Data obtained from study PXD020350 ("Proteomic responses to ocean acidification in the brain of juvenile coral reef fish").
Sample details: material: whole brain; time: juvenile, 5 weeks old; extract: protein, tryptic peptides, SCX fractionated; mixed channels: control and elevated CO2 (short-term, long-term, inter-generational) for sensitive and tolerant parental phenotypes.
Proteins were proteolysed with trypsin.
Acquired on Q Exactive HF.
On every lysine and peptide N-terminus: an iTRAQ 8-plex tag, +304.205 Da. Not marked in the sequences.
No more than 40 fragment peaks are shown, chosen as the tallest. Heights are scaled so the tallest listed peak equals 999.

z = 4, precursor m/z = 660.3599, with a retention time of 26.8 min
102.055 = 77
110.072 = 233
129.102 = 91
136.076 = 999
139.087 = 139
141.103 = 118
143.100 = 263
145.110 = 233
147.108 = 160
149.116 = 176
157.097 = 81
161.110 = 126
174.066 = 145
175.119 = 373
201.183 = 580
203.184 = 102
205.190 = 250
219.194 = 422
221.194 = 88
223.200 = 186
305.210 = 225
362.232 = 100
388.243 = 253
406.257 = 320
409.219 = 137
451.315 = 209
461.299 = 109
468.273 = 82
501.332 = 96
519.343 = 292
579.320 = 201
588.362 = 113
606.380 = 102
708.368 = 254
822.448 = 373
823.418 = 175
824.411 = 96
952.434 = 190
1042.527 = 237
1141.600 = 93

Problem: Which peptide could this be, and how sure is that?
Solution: {"TISTDYGVLKEDEGIAYR": "99%"}

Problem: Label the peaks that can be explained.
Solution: immonium E (102.055); GV-CO internal (129.102); immonium Y (136.076); GV internal (157.097); y1+ (175.119); intact tag (305.210); b1+ (406.257); y3+ (409.219); b2-H2O+ (501.332); b2+ (519.343); y5+ (579.320); b3-H2O+ (588.362); b3+ (606.380); y6+ (708.368); b5+ (822.448); y8+ (952.434); b7+ (1042.527); b8+ (1141.600)

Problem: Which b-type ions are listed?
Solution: b1, b2, b3, b5, b7 and b8.

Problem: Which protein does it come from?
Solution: Peroxiredoxin-1 (A0A3Q1GHG5), residues 111 to 128.

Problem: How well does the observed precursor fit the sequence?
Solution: m/z calculated: 660.3601. Resulting error: -0.2 ppm.